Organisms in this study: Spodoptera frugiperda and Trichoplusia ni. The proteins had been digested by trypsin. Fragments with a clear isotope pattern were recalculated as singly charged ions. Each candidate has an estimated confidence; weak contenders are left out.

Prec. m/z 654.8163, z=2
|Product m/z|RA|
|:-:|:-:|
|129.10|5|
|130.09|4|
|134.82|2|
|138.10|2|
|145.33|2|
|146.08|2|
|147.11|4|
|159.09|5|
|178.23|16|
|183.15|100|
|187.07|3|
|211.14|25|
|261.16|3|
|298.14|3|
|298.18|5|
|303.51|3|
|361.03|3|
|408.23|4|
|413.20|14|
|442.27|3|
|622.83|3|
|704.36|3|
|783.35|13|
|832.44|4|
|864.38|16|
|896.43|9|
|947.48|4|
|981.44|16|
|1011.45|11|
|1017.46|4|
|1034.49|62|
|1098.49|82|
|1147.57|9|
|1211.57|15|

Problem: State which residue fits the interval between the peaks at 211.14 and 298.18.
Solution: The gap amounts to 87.04; the matching residue is serine (S) at residue mass 87.03.

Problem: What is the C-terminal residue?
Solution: The residue is lysine (K).

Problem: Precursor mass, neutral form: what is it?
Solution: In daltons, 1307.618, from (m/z − 1.00728) × 2.

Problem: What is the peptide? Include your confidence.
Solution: PISDINNM[Oxidation]FNK, almost certain

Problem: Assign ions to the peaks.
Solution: y1-H2O = 129.10, y1-NH3 = 130.09, y1 = 147.11, a2 = 183.15, b2 = 211.14, y2 = 261.16, b3 = 298.18, y3 = 408.23, b4 = 413.20, y6 = 783.35, y7 = 896.43, y8 = 1011.45, y9-CH4SO = 1034.49, y9 = 1098.49, y10-CH4SO = 1147.57, y10 = 1211.57